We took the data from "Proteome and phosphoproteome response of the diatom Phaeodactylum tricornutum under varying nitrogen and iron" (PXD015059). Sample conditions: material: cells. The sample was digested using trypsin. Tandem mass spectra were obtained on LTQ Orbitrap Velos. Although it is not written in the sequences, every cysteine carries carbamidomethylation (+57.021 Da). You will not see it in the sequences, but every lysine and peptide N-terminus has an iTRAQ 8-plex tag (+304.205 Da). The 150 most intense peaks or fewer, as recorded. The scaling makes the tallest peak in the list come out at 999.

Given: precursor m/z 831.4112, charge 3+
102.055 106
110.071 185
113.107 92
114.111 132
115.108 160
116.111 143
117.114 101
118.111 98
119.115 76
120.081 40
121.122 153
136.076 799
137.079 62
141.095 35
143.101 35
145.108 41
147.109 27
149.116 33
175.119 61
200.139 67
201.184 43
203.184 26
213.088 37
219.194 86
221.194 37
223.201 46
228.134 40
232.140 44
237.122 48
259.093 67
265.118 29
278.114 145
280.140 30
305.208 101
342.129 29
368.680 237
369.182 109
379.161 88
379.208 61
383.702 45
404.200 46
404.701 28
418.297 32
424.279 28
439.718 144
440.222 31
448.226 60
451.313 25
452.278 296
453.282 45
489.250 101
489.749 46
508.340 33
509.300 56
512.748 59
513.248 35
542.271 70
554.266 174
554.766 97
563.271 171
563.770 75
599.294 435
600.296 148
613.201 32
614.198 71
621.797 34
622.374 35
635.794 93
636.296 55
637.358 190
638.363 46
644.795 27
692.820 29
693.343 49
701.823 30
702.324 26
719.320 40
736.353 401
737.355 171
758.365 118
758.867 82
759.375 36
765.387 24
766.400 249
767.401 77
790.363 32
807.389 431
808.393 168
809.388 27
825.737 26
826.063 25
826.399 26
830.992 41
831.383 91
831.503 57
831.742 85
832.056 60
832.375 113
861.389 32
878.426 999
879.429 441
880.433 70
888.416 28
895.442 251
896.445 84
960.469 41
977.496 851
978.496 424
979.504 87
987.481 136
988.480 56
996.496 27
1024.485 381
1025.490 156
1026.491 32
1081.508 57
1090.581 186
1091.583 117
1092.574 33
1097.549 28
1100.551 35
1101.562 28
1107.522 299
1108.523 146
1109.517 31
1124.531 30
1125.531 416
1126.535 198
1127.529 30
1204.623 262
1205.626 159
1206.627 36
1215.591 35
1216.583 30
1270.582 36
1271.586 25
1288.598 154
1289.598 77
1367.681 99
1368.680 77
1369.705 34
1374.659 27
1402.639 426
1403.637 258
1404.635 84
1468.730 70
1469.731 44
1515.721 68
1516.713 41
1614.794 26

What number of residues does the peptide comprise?
Peptide length = 19 residues.

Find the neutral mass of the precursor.
M = (m/z − 1.00728) × 3 = 2491.212 Da.

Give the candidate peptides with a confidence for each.
1. FGQEEETYNIVAAHGYFGR (99%)

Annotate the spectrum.
102.055: immonium E | 110.071: immonium H | 113.107: tag reporter | 114.111: tag reporter | 115.108: tag reporter | 116.111: tag reporter | 117.114: tag reporter | 118.111: tag reporter | 119.115: tag reporter | 121.122: tag reporter | 136.076: immonium Y | 137.079: immonium Y M+1 | 175.119: y1 | 200.139: NI-CO internal | 228.134: NI internal | 232.140: y2 | 237.122: TY-CO internal | 259.093: EE internal | 265.118: TY internal | 278.114: YN internal | 280.140: AAH internal | 368.680: y6^2+ | 369.182: y6^2+ M+1 | 379.161: TYN internal | 379.208: y3 | 404.200: y7^2+ | 404.701: y7^2+ M+1 | 424.279: a1 | 439.718: y8^2+ | 440.222: y8^2+ M+1 | 452.278: b1 | 453.282: b1 M+1 | 489.250: y9^2+ | 489.749: y9^2+ M+1 | 509.300: b2 | 542.271: y4 | 599.294: y5 | 600.296: y5 M+1 | 637.358: b3 | 638.363: b3 M+1 | 719.320: y6-NH3 | 736.353: y6 | 737.355: y6 M+1 | 766.400: b4 | 767.401: b4 M+1 | 790.363: y7-NH3 | 807.389: y7 | 808.393: y7 M+1 | 825.737: p-NH3^3+ | 861.389: y8-NH3 | 878.426: y8 | 879.429: y8 M+1 | 880.433: y8 M+2 | 895.442: b5 | 896.445: b5 M+1 | 960.469: y9-NH3 | 977.496: y9 | 978.496: y9 M+1 | 979.504: y9 M+2 | 996.496: a6 | 1024.485: b6 | 1025.490: b6 M+1 | 1026.491: b6 M+2 | 1090.581: y10 | 1091.583: y10 M+1 | 1107.522: b7-H2O | 1108.523: b7-H2O M+1 | 1109.517: b7-H2O M+2 | 1125.531: b7 | 1126.535: b7 M+1 | 1127.529: b7 M+2 | 1204.623: y11 | 1205.626: y11 M+1 | 1206.627: y11 M+2 | 1270.582: b8-H2O | 1271.586: b8-H2O M+1 | 1288.598: b8 | 1289.598: b8 M+1 | 1367.681: y12 | 1368.680: y12 M+1 | 1402.639: b9 | 1403.637: b9 M+1 | 1404.635: b9 M+2 | 1468.730: y13 | 1469.731: y13 M+1 | 1515.721: b10 | 1516.713: b10 M+1 | 1614.794: b11

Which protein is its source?
Photosystem II protein D1 (psbA, A0T0G9), residues 239 to 257.

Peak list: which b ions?
b1, b2, b3, b4, b5, b6, b7, b8, b9, b10 and b11.

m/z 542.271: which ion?
It is y4 at m/z 542.271: the last 4 residues (YFGR), charge 1+.